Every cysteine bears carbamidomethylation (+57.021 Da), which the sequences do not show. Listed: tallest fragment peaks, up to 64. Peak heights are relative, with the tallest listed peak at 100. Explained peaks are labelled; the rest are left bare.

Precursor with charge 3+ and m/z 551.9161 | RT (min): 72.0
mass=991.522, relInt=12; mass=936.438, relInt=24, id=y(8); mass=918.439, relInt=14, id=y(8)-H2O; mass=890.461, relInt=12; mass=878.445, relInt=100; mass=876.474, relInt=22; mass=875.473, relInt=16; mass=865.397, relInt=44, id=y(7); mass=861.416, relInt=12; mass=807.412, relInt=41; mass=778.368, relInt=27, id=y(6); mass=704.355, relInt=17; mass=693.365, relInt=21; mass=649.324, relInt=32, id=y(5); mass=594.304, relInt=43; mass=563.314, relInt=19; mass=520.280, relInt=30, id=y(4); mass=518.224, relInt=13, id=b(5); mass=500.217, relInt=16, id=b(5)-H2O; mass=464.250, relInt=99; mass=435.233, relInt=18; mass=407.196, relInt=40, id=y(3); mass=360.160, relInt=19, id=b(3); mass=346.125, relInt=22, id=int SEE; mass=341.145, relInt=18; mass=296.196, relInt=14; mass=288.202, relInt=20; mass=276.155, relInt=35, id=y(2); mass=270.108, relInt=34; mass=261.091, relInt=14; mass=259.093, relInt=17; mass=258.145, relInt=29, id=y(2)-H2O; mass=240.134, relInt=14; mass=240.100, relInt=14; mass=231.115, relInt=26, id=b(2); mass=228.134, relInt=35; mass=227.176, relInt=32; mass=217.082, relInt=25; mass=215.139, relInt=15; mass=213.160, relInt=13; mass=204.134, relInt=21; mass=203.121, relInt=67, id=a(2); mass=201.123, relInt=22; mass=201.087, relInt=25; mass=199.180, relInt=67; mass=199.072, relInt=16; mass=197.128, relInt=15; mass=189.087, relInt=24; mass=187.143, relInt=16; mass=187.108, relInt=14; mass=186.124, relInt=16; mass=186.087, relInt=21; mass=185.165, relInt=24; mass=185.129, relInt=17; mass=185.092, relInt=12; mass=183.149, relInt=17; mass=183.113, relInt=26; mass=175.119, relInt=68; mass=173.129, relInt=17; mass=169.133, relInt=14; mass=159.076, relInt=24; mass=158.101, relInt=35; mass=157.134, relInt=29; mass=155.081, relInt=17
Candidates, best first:
* MVESAAEASEELMEK (secure)
Formula: C67H112N16O28S2
Calculated monoisotopic mass: 1652.7273 Da
Mass error: -0.5 ppm
Explained intensity: 26%
From protein: Elongation factor G 1 (fusA1, Q1LI29)
Protein's organism: Cupriavidus metallidurans
Order taken from the database: M1-V2, S4-A5, A6-E7, E14-K15

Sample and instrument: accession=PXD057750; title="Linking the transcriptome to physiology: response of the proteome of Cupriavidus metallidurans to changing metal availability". The sample was taken from Cupriavidus metallidurans CH34. Sample details: medium: Tris-buffered mineral salt medium with sodium gluconate. The peptides result from digestion with trypsin. Data were collected with HCD fragmentation on Orbitrap Exploris 480.